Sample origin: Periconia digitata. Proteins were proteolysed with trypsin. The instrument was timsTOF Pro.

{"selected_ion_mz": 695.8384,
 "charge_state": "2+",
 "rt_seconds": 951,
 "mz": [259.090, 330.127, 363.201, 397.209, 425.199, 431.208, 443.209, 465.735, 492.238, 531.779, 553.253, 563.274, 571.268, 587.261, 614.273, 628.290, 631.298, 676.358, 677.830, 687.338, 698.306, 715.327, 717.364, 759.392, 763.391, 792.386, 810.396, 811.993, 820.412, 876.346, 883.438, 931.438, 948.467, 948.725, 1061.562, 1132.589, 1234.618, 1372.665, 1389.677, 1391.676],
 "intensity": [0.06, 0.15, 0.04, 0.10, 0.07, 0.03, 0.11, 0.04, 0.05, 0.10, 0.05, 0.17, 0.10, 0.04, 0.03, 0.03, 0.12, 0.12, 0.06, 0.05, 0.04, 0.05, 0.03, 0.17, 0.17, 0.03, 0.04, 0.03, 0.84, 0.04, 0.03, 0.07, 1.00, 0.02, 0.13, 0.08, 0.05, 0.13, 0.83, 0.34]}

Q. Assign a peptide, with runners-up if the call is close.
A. EEAIQGSIAETSR [99%]

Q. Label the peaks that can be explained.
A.
492.24,y4
563.27,y5
676.36,y6
763.39,y7
820.41,y8
948.47,y9
1132.59,y11
259.09,b2
330.13,b3
443.21,b4
571.27,b5
628.29,b6
715.33,b7
931.44,y9-17
465.74,y9-18^2+
425.20,b4-18
553.25,b5-18
810.40,b8-18

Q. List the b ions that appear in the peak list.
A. b2, b3, b4, b5, b6 and b7.

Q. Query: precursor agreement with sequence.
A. Theoretical m/z 695.8441; mass error -8.1 ppm.

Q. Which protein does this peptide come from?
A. Glycosyltransferase family 28 N-terminal domain-containing protein (PDIGIT_LOCUS12945, A0A9W4UP68), residues 1129 to 1141.